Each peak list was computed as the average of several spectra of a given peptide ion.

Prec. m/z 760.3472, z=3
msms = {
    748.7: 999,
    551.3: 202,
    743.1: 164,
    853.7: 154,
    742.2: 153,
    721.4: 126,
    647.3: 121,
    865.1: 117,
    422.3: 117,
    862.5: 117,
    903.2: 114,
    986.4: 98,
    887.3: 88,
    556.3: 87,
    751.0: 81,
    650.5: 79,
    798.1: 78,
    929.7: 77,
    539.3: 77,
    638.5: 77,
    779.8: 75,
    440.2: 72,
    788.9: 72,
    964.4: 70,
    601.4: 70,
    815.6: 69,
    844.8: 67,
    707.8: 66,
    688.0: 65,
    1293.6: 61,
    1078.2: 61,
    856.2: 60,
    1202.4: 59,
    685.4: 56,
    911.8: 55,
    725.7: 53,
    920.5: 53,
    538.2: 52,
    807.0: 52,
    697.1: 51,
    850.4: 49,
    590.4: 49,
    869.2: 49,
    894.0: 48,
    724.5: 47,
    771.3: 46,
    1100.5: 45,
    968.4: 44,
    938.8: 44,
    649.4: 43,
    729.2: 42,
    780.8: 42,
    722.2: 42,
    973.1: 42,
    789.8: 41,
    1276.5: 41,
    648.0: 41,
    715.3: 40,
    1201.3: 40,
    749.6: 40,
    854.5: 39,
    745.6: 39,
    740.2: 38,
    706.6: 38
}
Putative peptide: QADAAVESDVNTNNEAVESSTK (secure, 98%)
Molecular formula: C90H147N27O42
Theoretical neutral mass: 2278.0197 Da
Explained intensity: 36%
Backbone bonds with an ion: 10 of 21
Organism: Schizosaccharomyces pombe
What each peak is: 422.3 = y4 | 440.2 = b5-NH3 | 539.3 = b6-NH3 | 551.3 = y5 | 556.3 = b6 | 590.4 = y11²⁺ | 647.3 = y12²⁺ | 650.5 = y6 | 685.4 = b7 | 697.1 = y13²⁺ | 721.4 = y7 | 798.1 = y15²⁺ | 850.4 = y8 | 853.7 = y16-H2O²⁺ | 862.5 = y16²⁺ | 865.1 = b17²⁺ | 887.3 = b9 | 903.2 = y17-H2O²⁺ | 986.4 = b10 | 1100.5 = b11 | 1293.6 = y12

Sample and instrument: The sample originates from Schizosaccharomyces pombe. Fragmentation: CID. MS2 resolution: low (0.5 m/z tolerance).